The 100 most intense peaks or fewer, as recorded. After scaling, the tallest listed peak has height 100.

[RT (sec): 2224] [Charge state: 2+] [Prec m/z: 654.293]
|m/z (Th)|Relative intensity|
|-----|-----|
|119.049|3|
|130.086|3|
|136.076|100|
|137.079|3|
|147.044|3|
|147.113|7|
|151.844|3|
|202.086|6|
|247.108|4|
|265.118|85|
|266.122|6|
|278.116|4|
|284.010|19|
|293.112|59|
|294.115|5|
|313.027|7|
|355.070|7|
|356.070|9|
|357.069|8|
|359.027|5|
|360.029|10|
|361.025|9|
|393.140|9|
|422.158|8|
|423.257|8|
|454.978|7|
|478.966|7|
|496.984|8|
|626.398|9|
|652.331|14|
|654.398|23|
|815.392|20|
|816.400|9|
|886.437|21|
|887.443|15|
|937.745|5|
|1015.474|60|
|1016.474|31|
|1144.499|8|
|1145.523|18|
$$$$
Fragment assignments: 136.076 imm. Y | 265.118 a2 | 1015.474 y8 | 293.112 b2 | 1016.474 y8 isotope | 886.437 y7 | 815.392 y6 | 887.443 y7 isotope | 652.331 y5 | 816.400 y6 isotope | 393.140 int. YND | 423.257 y3 | 422.158 b3 | 1144.499 y9 | 147.113 y1 | 266.122 a2 isotope | 294.115 b2 isotope | 278.116 int. YN | 137.079 imm. Y isotope | 130.086 y1-NH3
Leading candidate: YEEAYNDYLK, 99%
PTMs: none | Molecular formula: C60H82N12O21 | Calculated mass: 1306.5717 Da | Share of listed intensity explained: 74% | Bond coverage: 7 of 9 | From protein: Tetraspanin-2 (TSPAN2, O60636) | Position in protein: 124-133 | Organism: Homo sapiens | Neutral mass: 1306.571 Da | Order not fixed by the main ion series: N6-D7, Y8-L9

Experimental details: This sample is of Homo sapiens origin. For these spectra the fragmentation method was HCD.